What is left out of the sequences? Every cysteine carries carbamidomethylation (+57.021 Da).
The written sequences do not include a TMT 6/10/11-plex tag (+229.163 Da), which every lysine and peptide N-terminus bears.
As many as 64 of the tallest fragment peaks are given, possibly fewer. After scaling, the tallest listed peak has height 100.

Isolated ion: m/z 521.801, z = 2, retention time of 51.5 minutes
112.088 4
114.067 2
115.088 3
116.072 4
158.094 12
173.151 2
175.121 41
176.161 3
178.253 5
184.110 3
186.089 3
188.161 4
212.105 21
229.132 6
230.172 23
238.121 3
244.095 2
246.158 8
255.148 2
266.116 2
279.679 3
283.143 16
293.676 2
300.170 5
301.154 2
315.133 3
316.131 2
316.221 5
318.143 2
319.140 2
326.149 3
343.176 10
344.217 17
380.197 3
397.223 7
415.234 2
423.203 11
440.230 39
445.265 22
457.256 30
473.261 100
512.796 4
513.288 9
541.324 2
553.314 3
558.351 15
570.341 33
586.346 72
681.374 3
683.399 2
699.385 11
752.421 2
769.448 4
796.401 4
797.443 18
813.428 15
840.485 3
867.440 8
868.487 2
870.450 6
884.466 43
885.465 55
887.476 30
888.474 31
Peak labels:
- 175.121: y1 +R
- 246.158: y2 +A
- 457.256: y4 +PN
- 229.132: y4 2+
- 570.341: y5 +I
- 699.385: y6 +E
- 344.217: b1 +N
- 473.261: b2 +E
- 586.346: b3 +I
- 683.399: b4 +P
- 797.443: b5 +N
- 868.487: b6 +A
- 158.094: y1-NH3
- 343.176: y3-NH3
- 440.230: y4-NH3
- 553.314: y5-NH3
- 681.374: y6-H2O
- 316.221: a1
- 445.265: a2
- 558.351: a3
- 769.448: a5
- 840.485: a6
- 512.796: prec-H2O 2+
- 513.288: prec-NH3 2+
- 184.110: int. PN-CO
- 186.089: int. NA
- 212.105: int. PN
- 283.143: int. PNA
- 112.088: imm(R-NH3)
- 230.172: intact tag
Leading candidate: NEIPNAR
Probability correct: 99%
Lower-ranked matches: none
PTMs: only the fixed ones
Monoisotopic mass: 1041.5770 Da
Intensity explained: 66%
Cleavages seen: 6 of 6
Organism: Desulfitobacterium hafniense
Precursor neutral mass: 1041.587 Da

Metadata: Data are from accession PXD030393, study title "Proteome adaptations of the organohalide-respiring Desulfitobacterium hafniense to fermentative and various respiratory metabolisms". The sample analysed here came from Desulfitobacterium hafniense DCB-2. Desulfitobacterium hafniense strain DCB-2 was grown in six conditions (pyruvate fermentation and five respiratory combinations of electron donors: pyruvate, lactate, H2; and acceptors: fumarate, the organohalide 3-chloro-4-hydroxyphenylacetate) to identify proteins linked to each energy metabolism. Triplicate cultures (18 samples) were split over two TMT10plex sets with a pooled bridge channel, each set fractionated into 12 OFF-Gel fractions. Recorded for this sample: strain: DCB-2; material: cells; extract: OFF-Gel peptide fraction; fraction: 06. The proteins were cleaved with trypsin. The spectra come from Orbitrap Fusion Lumos, and fragmentation was by HCD.